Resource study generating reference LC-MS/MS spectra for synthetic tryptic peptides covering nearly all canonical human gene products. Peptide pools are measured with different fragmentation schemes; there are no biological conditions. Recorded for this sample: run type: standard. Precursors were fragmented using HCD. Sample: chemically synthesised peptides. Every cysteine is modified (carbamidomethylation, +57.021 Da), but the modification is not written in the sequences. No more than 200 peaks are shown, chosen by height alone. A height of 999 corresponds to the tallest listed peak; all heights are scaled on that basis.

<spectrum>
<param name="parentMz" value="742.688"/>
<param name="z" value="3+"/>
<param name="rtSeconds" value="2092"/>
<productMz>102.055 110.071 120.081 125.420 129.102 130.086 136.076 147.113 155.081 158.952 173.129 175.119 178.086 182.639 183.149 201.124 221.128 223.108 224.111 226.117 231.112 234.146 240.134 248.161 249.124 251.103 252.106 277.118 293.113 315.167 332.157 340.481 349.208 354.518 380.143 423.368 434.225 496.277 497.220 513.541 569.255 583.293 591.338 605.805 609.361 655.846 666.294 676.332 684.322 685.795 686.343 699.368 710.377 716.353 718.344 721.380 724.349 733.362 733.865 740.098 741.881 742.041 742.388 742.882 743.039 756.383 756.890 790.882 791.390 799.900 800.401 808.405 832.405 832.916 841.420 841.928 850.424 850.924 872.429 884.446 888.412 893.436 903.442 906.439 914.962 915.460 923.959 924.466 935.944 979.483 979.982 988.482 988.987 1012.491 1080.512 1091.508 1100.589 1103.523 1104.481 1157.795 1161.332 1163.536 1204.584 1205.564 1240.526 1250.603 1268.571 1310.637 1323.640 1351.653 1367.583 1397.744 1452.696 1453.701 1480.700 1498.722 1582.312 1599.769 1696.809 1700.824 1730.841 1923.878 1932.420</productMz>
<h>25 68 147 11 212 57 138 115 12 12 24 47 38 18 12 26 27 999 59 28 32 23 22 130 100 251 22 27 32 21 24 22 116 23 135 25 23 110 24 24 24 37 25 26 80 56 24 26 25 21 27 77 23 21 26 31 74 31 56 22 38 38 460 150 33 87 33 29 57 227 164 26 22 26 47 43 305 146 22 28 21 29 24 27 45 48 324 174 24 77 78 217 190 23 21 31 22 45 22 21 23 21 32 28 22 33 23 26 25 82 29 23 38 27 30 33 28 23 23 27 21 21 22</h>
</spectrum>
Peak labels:
ion	m/z
imm E	102.06
imm F	120.08
y1-H2O	129.10
y1-NH3	130.09
imm Y	136.08
y1	147.11
FT-CO internal	221.13
a2	223.11
a2 M+1	224.11
FT-H2O internal	231.11
y2	248.16
FT internal	249.12
b2	251.10
b2 M+1	252.11
EF internal	277.12
YE internal	293.11
y3	349.21
b3	380.14
y4	496.28
y5	609.36
y11++	655.85
y12++	699.37
y13++	756.38
y13++ M+1	756.89
y14-NH3++	791.39
y14++	799.90
y14++ M+1	800.40
y15-H2O++	841.42
y15-H2O++ M+1	841.93
y15++	850.42
y15++ M+1	850.92
y16-H2O++	914.96
y16-H2O++ M+1	915.46
y16++	923.96
y16++ M+1	924.47
y17-H2O++	979.48
y17-H2O++ M+1	979.98
y17++	988.48
y17++ M+1	988.99
Rank 1: SYEFTSNSCSQRAVIFTTK
Reliability: high, 99%
PTMs: only the fixed ones
Formula: C96H148N26O33S
Theoretical neutral mass: 2225.0423 Da
Bonds covered: 12 of 18
Measured neutral mass: 2225.042 Da
Residues the ladder does not order: S1-Y2, C9-V14